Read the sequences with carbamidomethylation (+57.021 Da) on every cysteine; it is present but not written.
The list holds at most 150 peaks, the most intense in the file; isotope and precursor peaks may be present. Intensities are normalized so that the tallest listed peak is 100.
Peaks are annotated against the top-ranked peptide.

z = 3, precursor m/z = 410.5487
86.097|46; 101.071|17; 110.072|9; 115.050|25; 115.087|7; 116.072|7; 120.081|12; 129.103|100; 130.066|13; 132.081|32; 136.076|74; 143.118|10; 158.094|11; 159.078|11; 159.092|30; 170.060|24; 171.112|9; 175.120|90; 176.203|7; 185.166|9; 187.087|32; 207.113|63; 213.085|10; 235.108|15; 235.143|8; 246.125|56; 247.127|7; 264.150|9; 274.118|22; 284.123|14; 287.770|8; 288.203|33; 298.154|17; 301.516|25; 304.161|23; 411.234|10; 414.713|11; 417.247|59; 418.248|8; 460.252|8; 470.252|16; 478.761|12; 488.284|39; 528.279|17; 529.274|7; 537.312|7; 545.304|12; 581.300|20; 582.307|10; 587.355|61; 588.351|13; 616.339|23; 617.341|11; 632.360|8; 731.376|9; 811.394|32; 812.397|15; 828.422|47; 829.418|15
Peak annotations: 86.097 is imm(L/I), 101.071 is imm(Q), 158.094 is y1-NH3+, 159.092 is imm(W), 175.120 is y1+, 213.085 is int. PD, 246.125 is a2+, 247.127 is a2+ isotope, 264.150 is y4-H2O++, 274.118 is b2+, 284.123 is int. PDA, 304.161 is y2+, 414.713 is y7++, 417.247 is y3+, 418.248 is y3+ isotope, 470.252 is y8-NH3++, 478.761 is y8++, 528.279 is y4-NH3+, 545.304 is y4+, 616.339 is y5+, 617.341 is y5+ isotope, 731.376 is y6+, 811.394 is y7-NH3+, 812.397 is y7-NH3+ isotope, 828.422 is y7+
ID: SWKPDAQLER (almost certain, 99%)
Monoisotopic mass: 1228.6200 Da
Precursor error: +3.4 ppm
Matched intensity: 45%
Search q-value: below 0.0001
Order not shown by the fragments: S1-W2

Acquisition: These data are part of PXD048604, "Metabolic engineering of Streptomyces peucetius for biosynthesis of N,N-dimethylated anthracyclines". The sample was prepared from Streptomyces peucetius subsp. caesius. The protein sample was treated with trypsin for digestion. Instrument: Q Exactive HF, HCD.